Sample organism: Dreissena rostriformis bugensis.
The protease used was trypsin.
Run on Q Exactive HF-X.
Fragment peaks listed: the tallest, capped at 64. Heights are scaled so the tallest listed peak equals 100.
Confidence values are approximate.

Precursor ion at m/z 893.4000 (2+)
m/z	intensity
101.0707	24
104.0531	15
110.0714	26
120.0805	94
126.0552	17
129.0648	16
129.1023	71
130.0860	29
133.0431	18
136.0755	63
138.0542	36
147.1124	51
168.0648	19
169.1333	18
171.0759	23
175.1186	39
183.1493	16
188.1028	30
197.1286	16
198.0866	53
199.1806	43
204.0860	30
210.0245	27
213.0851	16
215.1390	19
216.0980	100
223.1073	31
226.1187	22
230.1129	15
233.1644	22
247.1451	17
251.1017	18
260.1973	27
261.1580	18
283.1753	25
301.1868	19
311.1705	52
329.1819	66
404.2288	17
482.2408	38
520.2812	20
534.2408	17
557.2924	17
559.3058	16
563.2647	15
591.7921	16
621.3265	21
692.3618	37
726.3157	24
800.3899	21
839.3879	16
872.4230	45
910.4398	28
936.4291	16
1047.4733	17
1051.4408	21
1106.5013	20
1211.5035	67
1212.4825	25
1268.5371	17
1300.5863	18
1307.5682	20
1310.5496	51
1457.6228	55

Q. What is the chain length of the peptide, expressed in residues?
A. Its length is 15 residues.

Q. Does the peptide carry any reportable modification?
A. Yes, report carbamidomethylation on C6.

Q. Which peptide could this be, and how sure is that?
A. NTIFVC[+57.0215]DEDATMELK
Conf.: 99%
Lower-ranked matches: -

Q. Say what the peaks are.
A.
- y1, 147.1124
- y2, 260.1973
- y4, 520.2812
- y5, 621.3265
- y6, 692.3618
- y8, 936.4291
- y9, 1051.4408
- y10, 1211.5035
- y11, 1310.5496
- y12, 1457.6228
- b2, 216.0980
- b3, 329.1819
- y1-H2O, 129.1023
- y1-NH3, 130.0860
- b2-H2O, 198.0866
- b3-H2O, 311.1705
- a2, 188.1028
- a3, 301.1868
- TI-H2O internal, 197.1286
- TI internal, 215.1390
- IF-CO internal, 233.1644
- FV internal, 247.1451
- IF internal, 261.1580
- M immonium, 104.0531
- F immonium, 120.0805
- C(cam) immonium, 133.0431

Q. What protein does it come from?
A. Glucosamine-6-phosphate isomerase (DPMN_115620, A0A9D4QTI7, Dreissena polymorpha), residues 234 to 248.

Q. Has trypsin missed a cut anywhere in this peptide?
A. None were missed.